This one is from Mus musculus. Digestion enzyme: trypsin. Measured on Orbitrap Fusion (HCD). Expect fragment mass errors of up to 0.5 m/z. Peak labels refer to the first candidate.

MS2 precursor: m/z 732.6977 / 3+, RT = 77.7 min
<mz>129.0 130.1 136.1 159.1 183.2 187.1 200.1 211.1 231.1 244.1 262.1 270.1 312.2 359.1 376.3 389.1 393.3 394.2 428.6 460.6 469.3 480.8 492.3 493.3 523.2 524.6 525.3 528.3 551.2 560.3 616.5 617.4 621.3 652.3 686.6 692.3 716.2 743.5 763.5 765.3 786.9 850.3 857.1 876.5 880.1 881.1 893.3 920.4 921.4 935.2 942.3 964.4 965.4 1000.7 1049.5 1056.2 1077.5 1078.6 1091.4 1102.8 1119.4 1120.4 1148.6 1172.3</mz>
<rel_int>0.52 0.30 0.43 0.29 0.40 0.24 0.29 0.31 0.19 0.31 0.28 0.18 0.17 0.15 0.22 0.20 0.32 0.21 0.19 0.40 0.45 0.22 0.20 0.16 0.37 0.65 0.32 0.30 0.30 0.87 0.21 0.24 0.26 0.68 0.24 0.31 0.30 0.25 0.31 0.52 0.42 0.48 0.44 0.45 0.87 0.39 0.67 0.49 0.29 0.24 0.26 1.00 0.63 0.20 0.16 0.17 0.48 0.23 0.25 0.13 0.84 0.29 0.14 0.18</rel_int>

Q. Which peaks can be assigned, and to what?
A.
mz,ion
129.0,y1-18
262.1,y2
359.1,y3-17
376.3,y3
460.6,b8^2
523.2,y4
524.6,b9^2
560.3,b10^2
652.3,y5
692.3,b6
716.2,b13^2
765.3,y6
893.3,y7
920.4,b8
921.4,b8 iso1
964.4,y8
965.4,y8 iso1
1077.5,y9
1078.6,y9 iso1
1119.4,b10
1120.4,b10 iso1
1148.6,y10

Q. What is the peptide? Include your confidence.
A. MIRGM(+15.99)SIDQALAQLEFNDK (highly likely) / M(+15.99)IRGMSIDQALAQLEFNDK (less likely)
The fragments leave the site open.

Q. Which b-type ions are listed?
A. b6, b8, b9, b10 and b13.

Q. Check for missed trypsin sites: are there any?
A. Uncut after R3; total 1.

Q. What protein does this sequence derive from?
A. Large ribosomal subunit protein uL22m (Mrpl22, Q8BU88), residues 87 to 105.

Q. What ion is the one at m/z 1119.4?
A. Ion: b10. m/z: 1119.4. Corresponds to the first 10 residues (MIRGMSIDQA), charge 1+.